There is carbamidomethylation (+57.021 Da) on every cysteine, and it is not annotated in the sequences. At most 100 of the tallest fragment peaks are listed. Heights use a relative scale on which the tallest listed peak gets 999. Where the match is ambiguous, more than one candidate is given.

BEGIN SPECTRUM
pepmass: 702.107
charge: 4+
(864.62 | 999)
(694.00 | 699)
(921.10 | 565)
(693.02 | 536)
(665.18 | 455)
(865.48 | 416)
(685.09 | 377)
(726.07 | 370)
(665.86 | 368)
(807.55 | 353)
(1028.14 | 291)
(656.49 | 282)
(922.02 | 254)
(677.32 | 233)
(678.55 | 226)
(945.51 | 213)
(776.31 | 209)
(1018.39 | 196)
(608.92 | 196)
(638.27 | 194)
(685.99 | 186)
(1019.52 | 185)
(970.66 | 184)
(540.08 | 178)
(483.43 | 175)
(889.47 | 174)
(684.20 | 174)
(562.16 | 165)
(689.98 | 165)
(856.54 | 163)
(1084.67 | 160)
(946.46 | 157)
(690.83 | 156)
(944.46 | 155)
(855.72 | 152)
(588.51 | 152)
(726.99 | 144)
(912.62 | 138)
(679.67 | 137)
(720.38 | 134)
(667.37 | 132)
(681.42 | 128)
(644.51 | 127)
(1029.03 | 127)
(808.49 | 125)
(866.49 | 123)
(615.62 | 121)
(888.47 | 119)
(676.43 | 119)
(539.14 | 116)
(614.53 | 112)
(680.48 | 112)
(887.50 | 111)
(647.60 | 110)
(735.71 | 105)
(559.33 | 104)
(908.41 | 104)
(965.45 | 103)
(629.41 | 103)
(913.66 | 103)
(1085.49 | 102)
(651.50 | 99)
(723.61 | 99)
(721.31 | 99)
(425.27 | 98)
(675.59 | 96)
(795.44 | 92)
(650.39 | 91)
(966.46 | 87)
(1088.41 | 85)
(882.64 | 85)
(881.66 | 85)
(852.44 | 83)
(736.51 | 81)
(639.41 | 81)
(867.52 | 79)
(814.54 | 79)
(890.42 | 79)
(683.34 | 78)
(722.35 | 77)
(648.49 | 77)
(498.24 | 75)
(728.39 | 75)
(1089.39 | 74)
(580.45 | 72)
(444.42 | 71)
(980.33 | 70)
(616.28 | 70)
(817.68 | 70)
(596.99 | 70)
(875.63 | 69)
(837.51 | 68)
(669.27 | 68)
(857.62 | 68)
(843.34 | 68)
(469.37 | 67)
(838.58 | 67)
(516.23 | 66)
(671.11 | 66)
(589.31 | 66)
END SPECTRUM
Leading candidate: KNPQAVLDVLNYYDATNKEQQEPK (confidence 0.98)
PTMs: none
Chemical formula: C123H193N33O42
Share of listed intensity explained: 21%
Bond coverage: 9 of 23
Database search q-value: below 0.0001
Observed mass: 2804.399 Da
Fragment ions:
y5+: 629.41
y12++: 726.07
y13++: 807.55
y14++: 864.62
y15++: 921.10
y16++: 970.66
y17++: 1028.14
b6+: 638.27
b9+: 965.45
b11++: 596.99
b14++: 817.68
b6+ isotope: 639.41

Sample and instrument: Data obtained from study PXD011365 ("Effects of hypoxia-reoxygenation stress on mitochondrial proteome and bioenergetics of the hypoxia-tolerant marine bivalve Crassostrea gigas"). The sample is from Magallana gigas. Recorded for this sample: material: gill mitochondria; extract: phosphoprotein-enriched mitochondrial proteins. The enzyme used for digestion was trypsin. Fragment m/z values are accurate only to about 0.5.